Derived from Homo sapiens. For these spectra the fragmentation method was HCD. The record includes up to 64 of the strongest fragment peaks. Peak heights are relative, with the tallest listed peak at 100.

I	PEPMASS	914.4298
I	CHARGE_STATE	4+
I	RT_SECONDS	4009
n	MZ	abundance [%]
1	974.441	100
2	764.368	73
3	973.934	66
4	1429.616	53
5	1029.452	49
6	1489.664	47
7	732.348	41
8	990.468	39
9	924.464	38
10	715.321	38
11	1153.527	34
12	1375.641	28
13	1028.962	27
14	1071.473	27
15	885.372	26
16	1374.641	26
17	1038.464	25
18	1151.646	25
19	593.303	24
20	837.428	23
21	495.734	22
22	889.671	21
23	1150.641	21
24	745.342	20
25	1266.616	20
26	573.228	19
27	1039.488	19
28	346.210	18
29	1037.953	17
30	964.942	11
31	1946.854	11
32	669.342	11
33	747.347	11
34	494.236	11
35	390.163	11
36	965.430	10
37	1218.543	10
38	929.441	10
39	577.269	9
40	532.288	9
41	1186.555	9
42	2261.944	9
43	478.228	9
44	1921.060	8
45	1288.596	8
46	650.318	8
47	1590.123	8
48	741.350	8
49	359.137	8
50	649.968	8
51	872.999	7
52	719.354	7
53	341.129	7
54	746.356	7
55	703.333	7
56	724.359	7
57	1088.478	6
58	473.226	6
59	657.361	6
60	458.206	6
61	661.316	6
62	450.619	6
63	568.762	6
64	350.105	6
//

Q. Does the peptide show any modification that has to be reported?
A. Modified: yes (carbamidomethylation on C19 and deamidation on N21).

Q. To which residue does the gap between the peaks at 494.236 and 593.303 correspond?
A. The gap comes to 99.067. The residue that fits is valine (V), residue mass 99.068.

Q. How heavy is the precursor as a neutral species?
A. 3653.690 Da, obtained as 4 × (m/z − 1.00728).

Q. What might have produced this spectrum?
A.
1. PHSTAVGNPEYLNTVQPTC[+57.0215]VN[+0.9840]STFDSPAHWAQK (0.99)

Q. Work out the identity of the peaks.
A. y17++ M+1 = 974.44, b8 = 764.37, y17++ = 973.93, y18-NH3++ = 1029.45, y13 = 1489.66, b14-H2O++ = 732.35, b10 = 990.47, y8 = 924.46, b11 = 1153.53, y12 M+1 = 1375.64, y18-H2O++ = 1028.96, y12 = 1374.64, y18++ M+1 = 1038.46, b6 = 593.30, y7 = 837.43, b10++ = 495.73, y13++ = 745.34, b12 = 1266.62, int(PTC[+57.0215]VN[+0.9840]) = 573.23, y9 = 1039.49, y3 = 346.21, y18++ = 1037.95, y17-H2O++ = 964.94, y17 = 1946.85, y5 = 669.34, b8-NH3 = 747.35, b5 = 494.24, int(PEY) = 390.16, y17-NH3++ = 965.43, b11++ = 577.27, y4 = 532.29, y10 = 1186.56, b7 = 650.32, b14++ = 741.35, int(PTC[+57.0215]) = 359.14, int(PTC[+57.0215]-H2O) = 341.13, b8-H2O = 746.36, int(PTC[+57.0215]V) = 458.21, b11-NH3++ = 568.76